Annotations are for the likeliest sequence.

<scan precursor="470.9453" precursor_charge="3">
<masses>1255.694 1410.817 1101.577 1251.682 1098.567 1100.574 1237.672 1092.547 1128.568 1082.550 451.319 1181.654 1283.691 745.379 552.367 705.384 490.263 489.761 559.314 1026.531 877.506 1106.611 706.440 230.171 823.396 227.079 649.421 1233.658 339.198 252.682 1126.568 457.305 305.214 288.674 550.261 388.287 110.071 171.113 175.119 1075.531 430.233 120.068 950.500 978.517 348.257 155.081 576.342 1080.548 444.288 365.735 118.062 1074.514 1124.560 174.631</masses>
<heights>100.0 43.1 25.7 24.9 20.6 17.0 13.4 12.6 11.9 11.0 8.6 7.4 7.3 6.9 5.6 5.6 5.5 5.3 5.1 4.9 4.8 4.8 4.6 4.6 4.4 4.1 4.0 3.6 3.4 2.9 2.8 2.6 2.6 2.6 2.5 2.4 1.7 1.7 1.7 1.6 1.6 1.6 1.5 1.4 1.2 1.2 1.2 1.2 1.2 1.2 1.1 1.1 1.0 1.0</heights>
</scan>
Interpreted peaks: {"b2 2+": 288.674, "whole tag": 305.214, "b5 2+": 430.233, "y1": 451.319, "y2": 552.367, "b2-NH3": 559.314, "b2": 576.342, "y3": 649.421, "b3": 705.384, "y4": 706.440, "b4-NH3": 745.379, "p": 1410.817}
Possible sequences: {"[TMTpro]-RDEGPTK[TMTpro]": 0.90}
Modifications: a TMTpro tag on the N-terminus and a TMTpro tag on K7 | Chemical formula: C48[13C]14H105N13[15N]4O19 | Theoretical neutral mass: 1409.8124 Da | Cleavages seen: 5 of 6

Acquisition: Enzymatic digestion was performed using trypsin. Which instrument? Orbitrap Exploris 480. Multiply charged fragments may be listed at their singly charged m/z, since the data were charge-deconvoluted.